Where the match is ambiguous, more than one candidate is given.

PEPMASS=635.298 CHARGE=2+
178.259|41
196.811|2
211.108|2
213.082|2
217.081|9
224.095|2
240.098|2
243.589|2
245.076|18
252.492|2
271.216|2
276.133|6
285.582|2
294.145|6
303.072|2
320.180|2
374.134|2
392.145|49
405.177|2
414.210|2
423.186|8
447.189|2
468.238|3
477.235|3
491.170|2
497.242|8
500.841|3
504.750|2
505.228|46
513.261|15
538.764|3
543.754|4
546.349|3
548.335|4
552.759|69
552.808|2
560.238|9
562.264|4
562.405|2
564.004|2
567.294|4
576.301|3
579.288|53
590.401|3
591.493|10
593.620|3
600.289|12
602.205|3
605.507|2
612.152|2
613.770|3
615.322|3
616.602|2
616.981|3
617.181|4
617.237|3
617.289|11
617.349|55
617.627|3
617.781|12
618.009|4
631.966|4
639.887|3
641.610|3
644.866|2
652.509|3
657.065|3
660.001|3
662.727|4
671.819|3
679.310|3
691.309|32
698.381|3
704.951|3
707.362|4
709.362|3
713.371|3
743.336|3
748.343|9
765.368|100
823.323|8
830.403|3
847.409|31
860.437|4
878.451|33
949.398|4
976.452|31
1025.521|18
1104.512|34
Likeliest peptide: DEFLWREQF
Confidence: 0.99
Formula: C60H80N14O17
Cleavages seen: 7 of 8
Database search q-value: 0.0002
Taxon: Homo sapiens
Order taken from the database: D1-E2
Fragment annotation:
ion	m/z
y5	765.368
b8++	552.759
y4	579.288
b3	392.145
b4	505.228
b8	1104.512
y6	878.451
b5	691.309
b6	847.409
b7	976.452
b2	245.076
y7	1025.521
y7++	513.261
internal WREQ	600.289
y5-NH3	748.343
a2	217.081
y3	423.186
y2-H2O	276.133
y2	294.145
b8-H2O++	543.754
y4-NH3	562.264
y6-H2O	860.437
a4	477.235
y3-H2O	405.177
y7-NH3++	504.750
internal REQ	414.210
b3-H2O	374.134

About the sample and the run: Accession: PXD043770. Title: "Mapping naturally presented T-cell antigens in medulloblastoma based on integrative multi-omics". Sample species: Homo sapiens. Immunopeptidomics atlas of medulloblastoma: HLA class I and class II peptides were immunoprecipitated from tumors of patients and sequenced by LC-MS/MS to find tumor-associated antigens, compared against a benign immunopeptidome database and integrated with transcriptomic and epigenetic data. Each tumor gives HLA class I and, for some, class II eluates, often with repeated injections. Sample details: material: brain tumor tissue; clinical group: medulloblastoma; extract: HLA class I immunoprecipitation (W6/32). Digestion: none; peptides measured without protease treatment. Mass spectrometer: Orbitrap Fusion Lumos. Fragmentation method: CID.